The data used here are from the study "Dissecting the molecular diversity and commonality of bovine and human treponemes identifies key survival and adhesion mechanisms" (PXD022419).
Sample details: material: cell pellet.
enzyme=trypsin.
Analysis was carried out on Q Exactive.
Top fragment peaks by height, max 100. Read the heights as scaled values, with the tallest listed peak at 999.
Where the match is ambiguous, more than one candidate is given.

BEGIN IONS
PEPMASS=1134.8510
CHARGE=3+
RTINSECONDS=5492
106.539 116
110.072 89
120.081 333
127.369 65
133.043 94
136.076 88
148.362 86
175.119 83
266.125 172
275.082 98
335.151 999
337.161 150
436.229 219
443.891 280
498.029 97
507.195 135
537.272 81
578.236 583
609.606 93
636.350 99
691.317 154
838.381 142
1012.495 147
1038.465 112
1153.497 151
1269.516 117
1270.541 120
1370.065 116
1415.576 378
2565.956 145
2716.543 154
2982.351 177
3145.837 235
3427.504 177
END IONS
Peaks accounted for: 335.151 y(2); 578.236 y(5); 1415.576 y(12); 120.081 immonium F; 436.229 b(5); 266.125 b(3); 691.317 y(6); 1153.497 y(10); 337.161 b(4); 1012.495 b(10); 838.381 y(7); 507.195 y(4); 1038.465 y(9); 636.350 b(7); 275.082 int C(+57.02)N; 133.043 immonium C(cam); 110.072 immonium H; 175.119 y(1); 537.272 b(6)
Suggested sequence: AGHAVTVFDNLSSGMLC(+57.02)NLFDDAEFIAGDC(+57.02)R - secure, 99%
Formula: C145H220N40O49S3
Calculated mass: 3401.5115 Da
Cleavages seen: 15 of 30
Protein: UDP-glucose 4-epimerase (galE, A0AAE6IVK3)
Observed mass: 3401.531 Da
Stretches of unproven order: A1-H3, F8-N10, L11-L19, F20-D21, A23-E24, G28-D29